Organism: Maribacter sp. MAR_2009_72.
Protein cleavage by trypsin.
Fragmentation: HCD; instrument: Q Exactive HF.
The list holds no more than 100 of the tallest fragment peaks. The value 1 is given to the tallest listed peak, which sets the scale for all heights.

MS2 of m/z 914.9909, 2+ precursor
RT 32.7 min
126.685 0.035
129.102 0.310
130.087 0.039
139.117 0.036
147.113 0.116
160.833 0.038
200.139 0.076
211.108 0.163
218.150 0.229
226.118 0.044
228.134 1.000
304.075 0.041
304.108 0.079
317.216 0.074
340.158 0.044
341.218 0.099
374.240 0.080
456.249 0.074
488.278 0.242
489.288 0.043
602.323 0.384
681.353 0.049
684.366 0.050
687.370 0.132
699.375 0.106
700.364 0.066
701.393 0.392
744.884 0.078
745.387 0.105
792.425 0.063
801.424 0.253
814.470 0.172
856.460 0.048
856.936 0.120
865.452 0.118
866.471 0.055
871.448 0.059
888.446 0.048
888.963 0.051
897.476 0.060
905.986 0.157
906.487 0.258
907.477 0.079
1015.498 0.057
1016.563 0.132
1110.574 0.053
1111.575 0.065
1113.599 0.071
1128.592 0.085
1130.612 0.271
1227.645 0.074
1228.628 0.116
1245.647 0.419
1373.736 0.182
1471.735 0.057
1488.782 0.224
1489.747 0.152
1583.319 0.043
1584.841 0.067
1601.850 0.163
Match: VQIDKDNTTIVNGGGVAK
Assignment confidence: very strong, 99%
Theoretical neutral mass: 1827.9690 Da
Error: -1.0 ppm
Bonds covered: 15 of 17
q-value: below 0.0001
Measured neutral mass: 1827.967 Da
Order not fixed by the main ion series: none
Peak identities:
ion	m/z
b2	228.13
y13	1245.65
y8	701.39
y7	602.32
y1-H2O	129.10
y12	1130.61
precursor-NH3^2	906.49
y16^2	801.42
y6	488.28
y2	218.15
y15	1488.78
y14	1373.74
y9	814.47
b2-NH3	211.11
y16	1601.85
precursor-H2O^2	905.99
y14^2	687.37
y11	1016.56
y17-NH3^2	856.94
y17^2	865.45
y13-NH3	1228.63
y1	147.11
b6	699.38
y15^2 13C	745.39
b3	341.22
b10	1128.59
y4	374.24
y15^2	744.88
a2	200.14
y3	317.22
b11	1227.65
b4	456.25
y12-NH3	1113.60
y16-NH3	1584.84
b10-NH3	1111.58
y16-H2O^2	792.43
b9	1015.50
y15-NH3	1471.74
b10-H2O	1110.57
y8-NH3	684.37
b6-H2O	681.35
y17-H2O^2	856.46
y1-NH3	130.09